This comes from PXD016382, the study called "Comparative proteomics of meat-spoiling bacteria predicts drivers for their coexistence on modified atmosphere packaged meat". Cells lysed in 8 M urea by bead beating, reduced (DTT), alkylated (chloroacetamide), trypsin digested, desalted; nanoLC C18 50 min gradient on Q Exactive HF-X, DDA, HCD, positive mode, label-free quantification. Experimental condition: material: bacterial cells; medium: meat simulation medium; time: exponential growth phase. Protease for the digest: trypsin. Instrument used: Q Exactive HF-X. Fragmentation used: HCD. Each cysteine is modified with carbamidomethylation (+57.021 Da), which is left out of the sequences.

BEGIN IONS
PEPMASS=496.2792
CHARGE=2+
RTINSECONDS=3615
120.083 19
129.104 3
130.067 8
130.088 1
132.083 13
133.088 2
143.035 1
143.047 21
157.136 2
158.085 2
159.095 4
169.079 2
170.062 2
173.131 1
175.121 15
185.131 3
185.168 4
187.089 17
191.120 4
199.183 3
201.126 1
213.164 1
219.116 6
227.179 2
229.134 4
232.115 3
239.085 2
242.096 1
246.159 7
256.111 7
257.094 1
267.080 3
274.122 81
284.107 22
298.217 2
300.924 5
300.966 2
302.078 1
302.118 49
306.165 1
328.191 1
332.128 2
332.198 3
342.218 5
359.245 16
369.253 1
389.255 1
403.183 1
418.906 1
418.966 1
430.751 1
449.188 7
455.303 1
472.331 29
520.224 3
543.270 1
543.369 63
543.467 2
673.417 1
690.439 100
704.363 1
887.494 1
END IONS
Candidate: DWFAIIAR (prob. 99%)
Modified residues: none | Intensity explained: 78% | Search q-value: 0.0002 | Residues the ladder does not order: D1-W2
Labelled peaks:
175.12 → y1 +R
246.16 → y2 +A
359.25 → y3 +I
472.33 → y4 +I
543.37 → y5 +A
690.44 → y6 +F
302.12 → b2 +DW
449.19 → b3 +F
520.22 → b4 +A
229.13 → y2-NH3
342.22 → y3-NH3
455.30 → y4-NH3
673.42 → y6-NH3
284.11 → b2-H2O
274.12 → a2
157.14 → internal AI-CO
185.13 → internal AI
191.12 → internal FA-CO
199.18 → internal II-CO
219.12 → internal FA
227.18 → internal II
298.22 → internal AII
369.25 → internal AIIA
120.08 → Imm-F
159.10 → Imm-W